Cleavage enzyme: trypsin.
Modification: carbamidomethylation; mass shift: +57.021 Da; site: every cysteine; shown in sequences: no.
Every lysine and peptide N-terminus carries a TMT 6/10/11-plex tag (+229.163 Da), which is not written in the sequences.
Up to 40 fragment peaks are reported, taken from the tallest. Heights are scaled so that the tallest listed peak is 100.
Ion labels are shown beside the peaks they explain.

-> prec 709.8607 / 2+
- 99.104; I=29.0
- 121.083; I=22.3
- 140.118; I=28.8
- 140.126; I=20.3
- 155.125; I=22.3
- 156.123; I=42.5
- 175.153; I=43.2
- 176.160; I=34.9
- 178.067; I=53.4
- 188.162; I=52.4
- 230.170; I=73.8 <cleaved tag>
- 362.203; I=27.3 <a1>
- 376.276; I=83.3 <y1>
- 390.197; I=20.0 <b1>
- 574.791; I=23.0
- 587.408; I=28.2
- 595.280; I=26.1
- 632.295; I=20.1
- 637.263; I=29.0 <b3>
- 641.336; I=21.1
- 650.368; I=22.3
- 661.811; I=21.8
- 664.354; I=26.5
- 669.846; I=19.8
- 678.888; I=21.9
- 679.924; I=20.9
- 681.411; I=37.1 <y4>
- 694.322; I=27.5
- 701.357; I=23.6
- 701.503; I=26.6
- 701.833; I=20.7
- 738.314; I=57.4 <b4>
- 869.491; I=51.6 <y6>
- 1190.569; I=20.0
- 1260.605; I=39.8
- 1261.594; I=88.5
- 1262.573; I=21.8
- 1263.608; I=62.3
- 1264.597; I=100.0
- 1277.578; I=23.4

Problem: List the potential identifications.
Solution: CCSTSFAK, probability 98%

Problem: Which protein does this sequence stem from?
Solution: Pherophorin domain-containing protein (HaLaN_09746, A0A699Z3F3, Haematococcus lacustris), residues 81 to 88; the same sequence is also encoded elsewhere (other genes: 1).

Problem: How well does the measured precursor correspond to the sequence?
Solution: -2.2 ppm, based on a calculated m/z of 709.8623.

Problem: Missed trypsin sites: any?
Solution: Zero missed sites.